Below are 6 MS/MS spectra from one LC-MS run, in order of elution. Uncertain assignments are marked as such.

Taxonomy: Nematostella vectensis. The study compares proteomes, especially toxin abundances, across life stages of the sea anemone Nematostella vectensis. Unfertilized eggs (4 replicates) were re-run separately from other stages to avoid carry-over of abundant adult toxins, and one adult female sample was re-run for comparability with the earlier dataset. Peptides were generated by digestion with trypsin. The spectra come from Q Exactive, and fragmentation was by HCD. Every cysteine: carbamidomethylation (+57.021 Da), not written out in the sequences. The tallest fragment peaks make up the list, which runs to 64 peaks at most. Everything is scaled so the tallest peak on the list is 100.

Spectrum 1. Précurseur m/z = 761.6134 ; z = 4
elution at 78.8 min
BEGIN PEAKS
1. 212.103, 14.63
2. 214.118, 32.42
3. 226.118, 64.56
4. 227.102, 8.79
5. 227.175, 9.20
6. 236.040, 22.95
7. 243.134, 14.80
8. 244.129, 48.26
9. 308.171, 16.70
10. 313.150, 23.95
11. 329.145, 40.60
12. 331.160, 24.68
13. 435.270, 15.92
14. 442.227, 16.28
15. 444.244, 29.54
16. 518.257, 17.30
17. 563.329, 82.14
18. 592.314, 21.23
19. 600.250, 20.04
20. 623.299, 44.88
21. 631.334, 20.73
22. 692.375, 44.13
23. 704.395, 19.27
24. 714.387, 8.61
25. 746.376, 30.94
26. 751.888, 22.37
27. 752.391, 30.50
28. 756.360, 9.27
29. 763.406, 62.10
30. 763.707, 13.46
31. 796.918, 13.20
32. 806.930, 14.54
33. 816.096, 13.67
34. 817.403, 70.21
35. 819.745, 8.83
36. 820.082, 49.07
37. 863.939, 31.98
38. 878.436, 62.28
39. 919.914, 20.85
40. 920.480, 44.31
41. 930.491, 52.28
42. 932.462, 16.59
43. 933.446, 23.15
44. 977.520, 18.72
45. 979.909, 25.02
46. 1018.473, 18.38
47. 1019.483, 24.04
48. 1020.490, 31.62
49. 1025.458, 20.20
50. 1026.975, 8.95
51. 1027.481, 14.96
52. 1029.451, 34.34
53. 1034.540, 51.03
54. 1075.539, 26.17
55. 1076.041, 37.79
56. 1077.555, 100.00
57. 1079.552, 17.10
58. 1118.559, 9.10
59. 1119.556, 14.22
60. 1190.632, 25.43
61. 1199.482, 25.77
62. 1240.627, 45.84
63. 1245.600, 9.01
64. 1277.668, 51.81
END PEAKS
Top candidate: LEENHKSDMDPEKVDAPNLDAEGAFIR with an M+3 precursor (very likely)
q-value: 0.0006
Peak identities: 243.13 (b2), 313.15 (internal-KSD-H2O), 329.15 (internal-AEGA), 331.16 (internal-KSD), 435.27 (y3), 563.33 (y5), 600.25 (b10++), 692.38 (y6), 746.38 (y7-NH3), 756.36 (precursor-H2O++++), 763.41 (y7), 863.94 (y16-H2O++), 878.44 (y8), 919.91 (b16++), 933.45 (y25+++), 1025.46 (b18++), 1199.48 (b10)

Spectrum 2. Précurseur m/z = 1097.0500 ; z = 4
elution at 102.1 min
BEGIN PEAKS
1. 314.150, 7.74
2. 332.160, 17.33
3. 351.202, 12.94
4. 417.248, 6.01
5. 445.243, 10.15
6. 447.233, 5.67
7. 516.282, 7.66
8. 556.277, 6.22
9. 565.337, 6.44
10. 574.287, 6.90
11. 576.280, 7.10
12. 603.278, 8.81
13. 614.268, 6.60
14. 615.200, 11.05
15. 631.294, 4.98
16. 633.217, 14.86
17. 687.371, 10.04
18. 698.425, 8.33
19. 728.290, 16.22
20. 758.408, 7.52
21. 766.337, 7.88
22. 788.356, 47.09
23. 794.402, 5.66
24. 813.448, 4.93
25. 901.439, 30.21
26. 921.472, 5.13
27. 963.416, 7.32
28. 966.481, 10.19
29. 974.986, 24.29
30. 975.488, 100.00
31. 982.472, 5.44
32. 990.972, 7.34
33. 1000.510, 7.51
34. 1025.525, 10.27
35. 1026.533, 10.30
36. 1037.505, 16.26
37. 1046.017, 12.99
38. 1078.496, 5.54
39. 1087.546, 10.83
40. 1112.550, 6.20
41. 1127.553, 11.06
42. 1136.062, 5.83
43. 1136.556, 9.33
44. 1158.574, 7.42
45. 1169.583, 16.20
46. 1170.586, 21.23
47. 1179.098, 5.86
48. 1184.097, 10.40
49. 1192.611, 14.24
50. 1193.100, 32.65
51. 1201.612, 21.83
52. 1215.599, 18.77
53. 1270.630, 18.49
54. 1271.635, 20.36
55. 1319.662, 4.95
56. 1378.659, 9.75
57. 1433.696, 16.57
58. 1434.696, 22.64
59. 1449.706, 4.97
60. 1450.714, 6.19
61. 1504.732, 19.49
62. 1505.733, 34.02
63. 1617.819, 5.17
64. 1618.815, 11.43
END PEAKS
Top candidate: QHVHEPGDEVLIIHTQEQPTIPSSPYAYGGTVLPDEWNK with an M+3 precursor (very likely)
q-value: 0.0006
Peak identities: 332.16 (internal-PYA), 447.23 (y3), 576.28 (y4), 603.28 (internal-PSSPYA), 614.27 (b5-NH3), 631.29 (b5), 788.36 (y6), 794.40 (b14-NH3++), 901.44 (y7), 990.97 (y18++), 1000.51 (y8), 1037.51 (b18-NH3++), 1046.02 (b18++), 1136.06 (b20-H2O++), 1136.56 (b20-NH3++), 1158.57 (y10), 1192.61 (b21-H2O++), 1193.10 (b21-NH3++), 1201.61 (b21++), 1215.60 (y11), 1378.66 (y12), 1449.71 (y13), 1450.71 (b13-NH3), 1505.73 (y27-H2O++), 1618.82 (y29-H2O++)

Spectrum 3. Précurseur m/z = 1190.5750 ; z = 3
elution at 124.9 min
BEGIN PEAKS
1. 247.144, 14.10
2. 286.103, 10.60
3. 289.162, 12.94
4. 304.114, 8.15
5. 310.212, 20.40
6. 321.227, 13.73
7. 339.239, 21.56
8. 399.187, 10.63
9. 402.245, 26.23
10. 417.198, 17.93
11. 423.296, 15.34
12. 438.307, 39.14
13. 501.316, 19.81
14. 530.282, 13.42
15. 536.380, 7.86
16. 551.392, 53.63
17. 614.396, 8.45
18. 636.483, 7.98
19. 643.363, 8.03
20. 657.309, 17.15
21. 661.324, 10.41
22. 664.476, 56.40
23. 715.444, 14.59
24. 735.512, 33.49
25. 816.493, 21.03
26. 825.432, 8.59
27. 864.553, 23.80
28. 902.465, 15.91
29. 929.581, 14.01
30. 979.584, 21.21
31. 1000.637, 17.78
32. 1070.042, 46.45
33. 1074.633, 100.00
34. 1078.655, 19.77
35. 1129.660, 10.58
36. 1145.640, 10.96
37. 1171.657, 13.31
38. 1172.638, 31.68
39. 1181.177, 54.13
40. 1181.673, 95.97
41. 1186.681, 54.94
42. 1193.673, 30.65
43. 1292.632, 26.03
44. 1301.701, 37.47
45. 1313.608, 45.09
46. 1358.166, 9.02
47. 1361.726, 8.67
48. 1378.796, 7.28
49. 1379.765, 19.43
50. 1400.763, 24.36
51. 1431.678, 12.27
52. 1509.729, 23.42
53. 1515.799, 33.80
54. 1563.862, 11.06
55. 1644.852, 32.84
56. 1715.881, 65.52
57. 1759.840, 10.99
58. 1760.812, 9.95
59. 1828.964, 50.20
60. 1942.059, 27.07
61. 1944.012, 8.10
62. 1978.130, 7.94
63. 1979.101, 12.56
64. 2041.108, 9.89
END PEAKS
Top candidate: VFLCSVFMPVCVQQISYPVPPCHSLCTSVR with an M+2 precursor (toss-up)
Peak identities: 247.14 (b2), 657.31 (y11++), 1292.63 (y22++), 1313.61 (y11), 1358.17 (y23++), 1431.68 (y24++), 1509.73 (y13), 1759.84 (y15)

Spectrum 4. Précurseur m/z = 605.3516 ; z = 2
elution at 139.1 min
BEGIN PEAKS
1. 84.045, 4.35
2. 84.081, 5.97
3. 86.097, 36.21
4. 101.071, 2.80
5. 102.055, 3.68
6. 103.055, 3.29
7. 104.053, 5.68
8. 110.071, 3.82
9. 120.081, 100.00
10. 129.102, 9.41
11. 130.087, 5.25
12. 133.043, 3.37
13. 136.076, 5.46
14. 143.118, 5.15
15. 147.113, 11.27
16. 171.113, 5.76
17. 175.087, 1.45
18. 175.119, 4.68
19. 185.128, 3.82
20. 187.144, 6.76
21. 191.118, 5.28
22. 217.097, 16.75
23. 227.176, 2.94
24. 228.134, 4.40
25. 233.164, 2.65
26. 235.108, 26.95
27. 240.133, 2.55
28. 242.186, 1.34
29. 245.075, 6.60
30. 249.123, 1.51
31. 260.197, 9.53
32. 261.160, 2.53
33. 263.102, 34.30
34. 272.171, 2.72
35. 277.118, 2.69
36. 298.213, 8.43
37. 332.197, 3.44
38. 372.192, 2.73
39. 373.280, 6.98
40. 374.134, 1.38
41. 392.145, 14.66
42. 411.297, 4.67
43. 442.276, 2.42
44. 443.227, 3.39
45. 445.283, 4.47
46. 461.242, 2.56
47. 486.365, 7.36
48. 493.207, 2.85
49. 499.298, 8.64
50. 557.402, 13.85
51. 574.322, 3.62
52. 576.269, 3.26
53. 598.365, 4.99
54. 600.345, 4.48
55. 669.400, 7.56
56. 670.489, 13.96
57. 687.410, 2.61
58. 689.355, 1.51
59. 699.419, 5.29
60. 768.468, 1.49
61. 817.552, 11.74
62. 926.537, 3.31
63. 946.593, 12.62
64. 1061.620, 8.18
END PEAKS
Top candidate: FDEFLALLLK with an M+1 precursor (near certain)
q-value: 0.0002
Peak identities: 84.05 (imm(E-H2O)), 84.08 (imm(K-NH3)), 86.10 (imm(L/I)), 102.06 (imm(E)), 120.08 (imm(F)), 129.10 (y1-H2O), 130.09 (y1-NH3), 147.11 (y1), 185.13 (internal-LA), 227.18 (internal-LL), 233.16 (internal-FL-CO), 235.11 (a2), 242.19 (y2-H2O), 245.08 (internal-DE), 249.12 (internal-EF-CO), 260.20 (y2), 261.16 (internal-FL), 263.10 (b2), 277.12 (internal-EF), 298.21 (internal-LAL), 332.20 (internal-FLA), 373.28 (y3), 374.13 (b3-H2O), 392.15 (b3), 411.30 (internal-LALL), 445.28 (internal-FLAL), 461.24 (internal-EFLA), 486.37 (y4), 557.40 (y5), 670.49 (y6), 817.55 (y7), 946.59 (y8), 1061.62 (y9)

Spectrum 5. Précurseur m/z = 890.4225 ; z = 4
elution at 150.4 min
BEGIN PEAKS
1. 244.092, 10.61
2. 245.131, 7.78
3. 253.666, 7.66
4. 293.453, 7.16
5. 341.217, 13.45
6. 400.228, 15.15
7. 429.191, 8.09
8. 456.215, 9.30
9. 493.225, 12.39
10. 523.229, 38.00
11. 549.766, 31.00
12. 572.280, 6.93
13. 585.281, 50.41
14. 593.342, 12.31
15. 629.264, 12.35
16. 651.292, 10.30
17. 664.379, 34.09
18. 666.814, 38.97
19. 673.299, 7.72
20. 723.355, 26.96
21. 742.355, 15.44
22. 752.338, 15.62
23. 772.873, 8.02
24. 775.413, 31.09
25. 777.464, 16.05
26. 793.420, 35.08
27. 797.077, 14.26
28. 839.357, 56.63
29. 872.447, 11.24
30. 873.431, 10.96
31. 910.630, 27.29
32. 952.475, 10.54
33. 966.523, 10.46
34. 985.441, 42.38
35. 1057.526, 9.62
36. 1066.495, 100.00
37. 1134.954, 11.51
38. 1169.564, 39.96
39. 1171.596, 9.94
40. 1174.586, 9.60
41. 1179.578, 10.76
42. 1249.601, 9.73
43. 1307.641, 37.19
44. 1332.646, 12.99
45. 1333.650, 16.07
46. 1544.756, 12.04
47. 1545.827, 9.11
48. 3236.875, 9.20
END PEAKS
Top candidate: HAGYAEIDQLAYLVSSLCCVGALGGLSTQSTCR with an M+1 precursor (near certain)
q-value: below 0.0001
Peak identities: 244.09 (internal-DQ), 341.22 (internal-VGAL), 429.19 (b4), 493.23 (b9++), 523.23 (y4), 549.77 (b10++), 585.28 (b11++), 629.26 (b6), 651.29 (y5), 666.81 (b12++), 723.36 (b13++), 742.36 (b7), 752.34 (y6), 839.36 (y7), 985.44 (b9), 1066.50 (y10), 1169.56 (b11), 1179.58 (y11), 1307.64 (y13), 1332.65 (b12), 1333.65 (b12 M+1), 1544.76 (b14)

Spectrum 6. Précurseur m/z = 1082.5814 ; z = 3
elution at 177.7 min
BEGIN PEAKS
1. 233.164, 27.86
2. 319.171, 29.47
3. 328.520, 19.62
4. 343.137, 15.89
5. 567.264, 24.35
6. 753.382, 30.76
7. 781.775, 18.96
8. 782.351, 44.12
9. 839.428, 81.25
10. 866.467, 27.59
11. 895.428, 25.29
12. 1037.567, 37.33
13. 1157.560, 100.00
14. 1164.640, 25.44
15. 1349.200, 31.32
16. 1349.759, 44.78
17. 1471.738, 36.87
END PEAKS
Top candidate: LFYTSNIPIILQSALVSNIYVISQMMSAK with an M+1 precursor (toss-up)
Peak identities: 233.16 (a2), 567.26 (y5), 782.35 (y7), 839.43 (b7), 895.43 (y8), 1157.56 (y10), 1471.74 (y13)